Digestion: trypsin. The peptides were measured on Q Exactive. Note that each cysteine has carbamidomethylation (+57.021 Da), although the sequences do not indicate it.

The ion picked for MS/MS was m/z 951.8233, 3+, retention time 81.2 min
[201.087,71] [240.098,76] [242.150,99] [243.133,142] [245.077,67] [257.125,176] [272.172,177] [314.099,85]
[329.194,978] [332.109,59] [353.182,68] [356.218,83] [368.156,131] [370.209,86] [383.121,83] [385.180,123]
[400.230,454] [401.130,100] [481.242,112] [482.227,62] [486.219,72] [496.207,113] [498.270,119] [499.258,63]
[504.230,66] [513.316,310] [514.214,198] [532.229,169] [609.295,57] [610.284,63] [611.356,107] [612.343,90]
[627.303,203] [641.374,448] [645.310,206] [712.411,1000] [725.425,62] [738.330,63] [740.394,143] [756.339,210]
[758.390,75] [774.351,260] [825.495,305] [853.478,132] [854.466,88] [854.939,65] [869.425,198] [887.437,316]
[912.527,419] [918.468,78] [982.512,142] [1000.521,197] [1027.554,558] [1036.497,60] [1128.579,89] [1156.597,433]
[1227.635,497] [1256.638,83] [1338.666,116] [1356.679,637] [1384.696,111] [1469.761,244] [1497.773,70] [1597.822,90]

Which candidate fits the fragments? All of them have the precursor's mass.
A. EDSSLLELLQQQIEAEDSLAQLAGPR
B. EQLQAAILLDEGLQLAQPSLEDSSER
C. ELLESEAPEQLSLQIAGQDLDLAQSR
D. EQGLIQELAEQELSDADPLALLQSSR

A fits best.

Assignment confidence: secure
Peak annotations:
internal EA	201.09
internal LQ	242.15
internal LE	243.13
b2	245.08
internal QQ	257.13
y2	272.17
b3-H2O	314.10
y3	329.19
b3	332.11
internal LLE	356.22
internal LQQ	370.21
internal QQQ	385.18
y4	400.23
b4-H2O	401.13
internal LQQQ	498.27
internal QQIE	499.26
a5	504.23
y5	513.32
b5-H2O	514.21
b5	532.23
b6-H2O	627.30
y6	641.37
b6	645.31
y7	712.41
b7-H2O	756.34
b7	774.35
y8	825.50
b8-H2O	869.43
b8	887.44
y9	912.53
y17-H2O 2+	918.47
b9-H2O	982.51
b9	1000.52
y10	1027.55
b10	1128.58
y11	1156.60
y12	1227.64
b11	1256.64
y13-H2O	1338.67
y13	1356.68
b12	1384.70
y14	1469.76
b13	1497.77
y15	1597.82